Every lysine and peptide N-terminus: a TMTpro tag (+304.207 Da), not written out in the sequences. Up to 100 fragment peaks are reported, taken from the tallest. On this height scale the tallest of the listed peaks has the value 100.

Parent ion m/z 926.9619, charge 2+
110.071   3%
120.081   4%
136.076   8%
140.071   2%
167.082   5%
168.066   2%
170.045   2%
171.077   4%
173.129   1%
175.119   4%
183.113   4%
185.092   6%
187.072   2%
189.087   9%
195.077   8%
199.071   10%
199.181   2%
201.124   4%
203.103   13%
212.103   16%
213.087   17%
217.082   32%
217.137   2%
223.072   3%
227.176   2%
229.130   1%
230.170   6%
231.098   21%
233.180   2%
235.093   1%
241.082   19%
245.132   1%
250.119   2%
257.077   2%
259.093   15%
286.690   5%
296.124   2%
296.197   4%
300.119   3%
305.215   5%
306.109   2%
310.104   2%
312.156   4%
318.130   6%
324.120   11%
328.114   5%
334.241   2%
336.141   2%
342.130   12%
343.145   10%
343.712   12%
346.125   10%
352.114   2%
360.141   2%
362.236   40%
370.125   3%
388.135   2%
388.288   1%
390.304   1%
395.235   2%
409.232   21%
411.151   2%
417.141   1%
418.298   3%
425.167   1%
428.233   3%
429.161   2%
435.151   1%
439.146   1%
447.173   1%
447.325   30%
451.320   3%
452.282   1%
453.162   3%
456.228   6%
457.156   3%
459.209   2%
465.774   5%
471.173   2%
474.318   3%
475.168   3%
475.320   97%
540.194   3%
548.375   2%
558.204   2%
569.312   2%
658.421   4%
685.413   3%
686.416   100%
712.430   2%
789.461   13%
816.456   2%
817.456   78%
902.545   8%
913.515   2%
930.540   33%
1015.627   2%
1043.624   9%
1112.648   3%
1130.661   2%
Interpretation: GIPNMLLSEEETES
Estimated confidence: 99%
Formula: C72[13C]7H130N16[15N]2O30S | Calculated monoisotopic mass: 1851.9097 Da | Matched intensity: 76% | Cleavages seen: 9 of 13 | From protein: Multifunctional methyltransferase subunit TRM112-like protein (TRMT112, Q9UI30) | Stretches of unproven order: P3-N4, E13-S14
Ion assignments: 173.129 int(LS-CO), 183.113 int(LS-H2O), 199.181 int(LL-CO), 201.124 int(LS), 203.103 int(ET-CO), 212.103 int(PN), 213.087 int(ET-H2O), 217.082 y2-H2O, 217.137 int(ML-CO), 227.176 int(LL), 231.098 int(ET), 235.093 y2, 241.082 int(EE-H2O), 245.132 int(ML), 259.093 int(EE), 305.215 whole tag, 318.130 y3-H2O, 328.114 int(SEE-H2O), 334.241 a1, 336.141 y3, 342.130 int(EET-H2O), 343.145 int(PNM), 346.125 int(SEE), 360.141 int(EET), 362.236 b1, 370.125 int(EEE-H2O), 388.135 int(EEE), 447.173 y4-H2O, 447.325 a2, 456.228 int(IPNM), 459.209 int(LSEE), 475.168 int(SEEE), 475.320 b2, 569.312 int(PNMLL), 658.421 a4, 686.416 b4, 789.461 a5, 817.456 b5, 902.545 a6, 913.515 b6-NH3, 930.540 b6, 1015.627 a7, 1043.624 b7, 1112.648 b8-H2O, 1130.661 b8

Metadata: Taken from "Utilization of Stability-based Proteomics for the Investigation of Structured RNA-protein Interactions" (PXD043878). The sample was taken from Homo sapiens. Sample details: strain: LNCaP; material: nuclear lysate. Protease used: trypsin. The instrument was Orbitrap Exploris 480, and the fragmentation method was HCD.